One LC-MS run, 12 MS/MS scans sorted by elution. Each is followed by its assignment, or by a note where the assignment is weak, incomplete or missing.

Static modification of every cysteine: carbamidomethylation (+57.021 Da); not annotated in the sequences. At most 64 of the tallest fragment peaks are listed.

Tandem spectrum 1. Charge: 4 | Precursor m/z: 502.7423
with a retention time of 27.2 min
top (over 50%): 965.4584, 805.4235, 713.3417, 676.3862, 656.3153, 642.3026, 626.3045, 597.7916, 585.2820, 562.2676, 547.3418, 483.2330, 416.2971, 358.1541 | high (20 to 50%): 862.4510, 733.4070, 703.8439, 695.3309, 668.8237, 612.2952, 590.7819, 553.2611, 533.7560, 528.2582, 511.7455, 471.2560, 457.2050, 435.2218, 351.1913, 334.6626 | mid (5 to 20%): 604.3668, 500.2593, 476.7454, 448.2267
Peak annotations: nothing assigned
First choice: none found
Precursor neutral mass: 2006.940 Da

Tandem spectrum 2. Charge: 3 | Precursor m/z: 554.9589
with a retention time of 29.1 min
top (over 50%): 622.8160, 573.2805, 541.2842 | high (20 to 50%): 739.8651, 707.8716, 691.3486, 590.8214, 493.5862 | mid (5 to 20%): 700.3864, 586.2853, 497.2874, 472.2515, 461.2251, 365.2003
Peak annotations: 365.20: y6²⁺, 573.28: y10²⁺, 622.82: y11²⁺ +V, 691.35: y12²⁺ +H, 739.87: y13²⁺ +P, 493.59: y13³⁺, 541.28: y10-CH4SO²⁺, 707.87: y13-CH4SO²⁺
First choice: AIPHVPGFDGRPM[Oxidation]PR 90%
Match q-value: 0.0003; Precursor neutral mass: 1661.855 Da

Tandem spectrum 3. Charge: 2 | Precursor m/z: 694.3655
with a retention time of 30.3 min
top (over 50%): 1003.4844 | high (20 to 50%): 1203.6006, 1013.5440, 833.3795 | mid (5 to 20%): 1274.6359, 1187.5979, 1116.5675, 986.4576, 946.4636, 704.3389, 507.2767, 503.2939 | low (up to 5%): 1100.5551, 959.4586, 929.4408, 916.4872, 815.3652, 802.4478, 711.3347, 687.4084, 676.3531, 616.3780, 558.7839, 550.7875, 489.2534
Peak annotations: 503.29: y4, 616.38: y5 +L, 687.41: y6 +A, 802.45: y7 +D, 916.49: y8 +N, 1013.54: y9 +P, 507.28: y9²⁺, 1100.56: y10 +S, 550.79: y10²⁺, 1187.60: y11 +S, 1274.64: y12 +S
First choice: LSSSPNDALTLNR 99%
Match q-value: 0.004; Precursor neutral mass: 1386.716 Da

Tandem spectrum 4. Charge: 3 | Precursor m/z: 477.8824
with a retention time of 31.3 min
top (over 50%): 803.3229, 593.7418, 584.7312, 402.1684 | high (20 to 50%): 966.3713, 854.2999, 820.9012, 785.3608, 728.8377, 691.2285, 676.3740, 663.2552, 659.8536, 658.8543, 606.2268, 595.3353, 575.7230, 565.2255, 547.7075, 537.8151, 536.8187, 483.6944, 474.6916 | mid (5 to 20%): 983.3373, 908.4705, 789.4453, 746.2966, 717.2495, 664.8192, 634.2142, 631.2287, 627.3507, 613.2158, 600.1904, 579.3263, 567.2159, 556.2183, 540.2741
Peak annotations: nothing assigned
First choice: unassigned
Precursor neutral mass: 1430.625 Da

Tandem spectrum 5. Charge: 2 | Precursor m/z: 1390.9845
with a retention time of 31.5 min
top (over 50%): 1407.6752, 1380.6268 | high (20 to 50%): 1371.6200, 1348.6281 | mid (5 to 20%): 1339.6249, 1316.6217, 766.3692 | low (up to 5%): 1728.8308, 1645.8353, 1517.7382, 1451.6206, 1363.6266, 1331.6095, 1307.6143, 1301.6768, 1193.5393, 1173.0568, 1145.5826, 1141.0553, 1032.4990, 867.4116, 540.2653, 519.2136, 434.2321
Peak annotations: nothing assigned
First choice: no reliable match
Precursor neutral mass: 2779.954 Da

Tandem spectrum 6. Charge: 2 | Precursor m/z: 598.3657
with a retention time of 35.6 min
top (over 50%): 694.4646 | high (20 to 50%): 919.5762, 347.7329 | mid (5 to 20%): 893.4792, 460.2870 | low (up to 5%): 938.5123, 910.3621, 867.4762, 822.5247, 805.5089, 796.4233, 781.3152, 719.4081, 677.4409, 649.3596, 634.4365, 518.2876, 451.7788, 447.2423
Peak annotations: 694.46: y6, 347.73: y6²⁺, 822.52: y7 +Q, 919.58: y8 +P, 460.29: y8²⁺, 677.44: y6-NH3, 451.78: y8-NH3²⁺
First choice: LYPQPPVLIR 90%
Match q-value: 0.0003; Precursor neutral mass: 1194.717 Da

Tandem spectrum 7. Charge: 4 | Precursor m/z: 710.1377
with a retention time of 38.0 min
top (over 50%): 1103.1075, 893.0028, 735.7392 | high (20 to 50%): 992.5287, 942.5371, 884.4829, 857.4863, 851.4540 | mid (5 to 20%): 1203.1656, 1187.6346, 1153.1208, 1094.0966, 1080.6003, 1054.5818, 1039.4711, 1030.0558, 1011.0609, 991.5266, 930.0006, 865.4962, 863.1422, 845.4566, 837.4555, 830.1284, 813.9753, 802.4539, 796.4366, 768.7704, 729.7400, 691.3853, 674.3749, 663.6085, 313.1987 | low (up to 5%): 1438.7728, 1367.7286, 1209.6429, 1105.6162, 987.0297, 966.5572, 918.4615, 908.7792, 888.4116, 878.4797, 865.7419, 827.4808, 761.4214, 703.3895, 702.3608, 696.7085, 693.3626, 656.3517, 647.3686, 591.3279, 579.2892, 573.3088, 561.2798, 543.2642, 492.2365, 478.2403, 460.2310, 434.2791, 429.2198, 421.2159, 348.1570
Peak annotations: 761.42: y8, 1187.63: y12, 813.98: y16²⁺, 857.49: y17²⁺ +S, 893.00: y18²⁺ +A, 942.54: y19²⁺ +V, 1011.06: y20²⁺ +H, 1054.58: y21²⁺ +S, 703.39: y21³⁺, 1103.11: y22²⁺ +P, 735.74: y22³⁺, 768.77: y23³⁺ +V, 1203.17: y24²⁺ +T, 802.45: y24³⁺, 851.45: y25³⁺ +M[Oxidation], 884.48: y26³⁺ +V, 1094.10: y22-H2O²⁺, 1030.06: b20-H2O²⁺, 579.29: int(PSHVAS)
First choice: SVVM[Oxidation]TVPSHVASGLLRPLSESAANALSK 99%
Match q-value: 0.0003; Precursor neutral mass: 2836.522 Da

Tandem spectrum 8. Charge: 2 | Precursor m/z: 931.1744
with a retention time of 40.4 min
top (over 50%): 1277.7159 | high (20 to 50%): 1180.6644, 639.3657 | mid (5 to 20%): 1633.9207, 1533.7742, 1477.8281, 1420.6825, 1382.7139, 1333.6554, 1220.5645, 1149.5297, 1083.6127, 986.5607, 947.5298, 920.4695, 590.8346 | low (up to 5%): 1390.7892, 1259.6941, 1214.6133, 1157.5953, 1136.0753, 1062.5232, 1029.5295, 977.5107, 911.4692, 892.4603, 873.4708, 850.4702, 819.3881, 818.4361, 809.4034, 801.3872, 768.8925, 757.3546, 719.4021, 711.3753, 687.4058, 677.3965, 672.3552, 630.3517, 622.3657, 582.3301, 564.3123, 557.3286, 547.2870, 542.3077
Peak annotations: nothing assigned
First choice: not identified
Precursor neutral mass: 1860.334 Da
A peptide near this m/z would explain some peaks: AALTSLDM[Oxidation]PLQGVSLPPPLADKVEPSK/3 at m/z 930.84, with 557.33: b6, 672.36: b7, 687.41: y6, 819.39: b8, 873.47: y8, 1029.53: b10, 1180.66: y11, 1214.61: b12, 1277.72: y12, 1390.79: y13, 1477.83: y14, 1633.92: y16

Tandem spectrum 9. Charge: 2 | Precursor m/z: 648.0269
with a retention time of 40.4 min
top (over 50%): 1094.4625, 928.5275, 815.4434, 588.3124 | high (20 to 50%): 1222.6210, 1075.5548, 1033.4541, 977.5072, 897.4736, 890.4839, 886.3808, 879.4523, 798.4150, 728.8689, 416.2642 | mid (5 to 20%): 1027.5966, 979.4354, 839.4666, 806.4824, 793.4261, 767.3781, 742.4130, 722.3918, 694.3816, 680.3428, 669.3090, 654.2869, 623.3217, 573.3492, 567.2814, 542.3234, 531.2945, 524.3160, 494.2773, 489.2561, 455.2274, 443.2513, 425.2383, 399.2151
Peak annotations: nothing assigned
First choice: no peptide assigned
Precursor neutral mass: 1294.039 Da
A peptide near this m/z would explain some peaks: EVTIVNTGTVLQVGDGIAR/3 at m/z 648.03, with 416.26: y4, 443.25: b4, 588.31: y6, 928.53: y9, 1027.60: y10

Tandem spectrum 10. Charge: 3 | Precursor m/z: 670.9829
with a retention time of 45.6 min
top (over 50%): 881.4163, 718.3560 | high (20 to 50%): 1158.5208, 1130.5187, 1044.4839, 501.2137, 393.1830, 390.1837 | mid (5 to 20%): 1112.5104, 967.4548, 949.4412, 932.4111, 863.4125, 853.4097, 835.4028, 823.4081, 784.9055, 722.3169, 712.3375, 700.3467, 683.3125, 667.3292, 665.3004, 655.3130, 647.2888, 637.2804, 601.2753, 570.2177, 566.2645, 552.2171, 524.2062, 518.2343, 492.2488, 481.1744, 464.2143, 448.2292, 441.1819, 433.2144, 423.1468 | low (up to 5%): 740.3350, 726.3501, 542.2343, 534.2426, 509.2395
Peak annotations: nothing assigned
First choice: no confident match
Precursor neutral mass: 2009.927 Da

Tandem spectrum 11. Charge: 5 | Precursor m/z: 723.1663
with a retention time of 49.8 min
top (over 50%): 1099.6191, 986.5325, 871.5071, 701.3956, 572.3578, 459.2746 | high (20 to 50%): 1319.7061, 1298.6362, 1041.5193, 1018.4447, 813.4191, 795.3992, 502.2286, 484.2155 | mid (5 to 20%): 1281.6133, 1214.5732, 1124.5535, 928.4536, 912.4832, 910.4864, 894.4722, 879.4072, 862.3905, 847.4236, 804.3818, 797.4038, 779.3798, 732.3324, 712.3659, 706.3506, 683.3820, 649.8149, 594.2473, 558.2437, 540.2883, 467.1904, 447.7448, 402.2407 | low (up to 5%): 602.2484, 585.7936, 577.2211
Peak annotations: 402.24: y3 +QVR, 459.27: y4 +G, 572.36: y5 +I, 701.40: y6 +E, 871.51: y8 +GL, 986.53: y9 +D, 1099.62: y10 +L, 1319.71: y12 +GY, 928.45: y17²⁺, 502.23: b5, 712.37: b7 +PL, 813.42: b8 +T, 912.48: b9 +V, 1041.52: b10 +E, 1298.64: b12 +EQ, 683.38: y6-H2O, 484.22: b5-H2O, 795.40: b8-H2O, 894.47: b9-H2O, 1281.61: b12-NH3
First choice: QSQSAPLTVEEQIMTIYTGTNGYLDGLEIGQVR 90%
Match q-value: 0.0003; Precursor neutral mass: 3610.795 Da

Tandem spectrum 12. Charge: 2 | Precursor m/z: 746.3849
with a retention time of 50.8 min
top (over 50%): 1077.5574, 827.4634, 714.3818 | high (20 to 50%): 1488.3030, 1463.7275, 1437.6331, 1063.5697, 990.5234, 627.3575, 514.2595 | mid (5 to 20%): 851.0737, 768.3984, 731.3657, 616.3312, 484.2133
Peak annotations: 514.26: y4, 627.36: y5 +L, 714.38: y6 +S, 827.46: y7 +I, 990.52: y8 +Y, 1077.56: y9 +S, 484.21: b4-H2O
First choice: DIWSYISLGYFK 99%
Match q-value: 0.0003; Precursor neutral mass: 1490.755 Da

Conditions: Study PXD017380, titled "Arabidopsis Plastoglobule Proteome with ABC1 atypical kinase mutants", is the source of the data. The material is from Arabidopsis thaliana. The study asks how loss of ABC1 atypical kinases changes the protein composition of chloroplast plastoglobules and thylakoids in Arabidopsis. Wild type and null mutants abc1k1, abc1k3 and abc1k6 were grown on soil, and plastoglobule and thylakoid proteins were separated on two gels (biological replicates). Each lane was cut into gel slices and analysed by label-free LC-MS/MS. Peptides were produced with trypsin as the protease. Spectrometer: Q Exactive.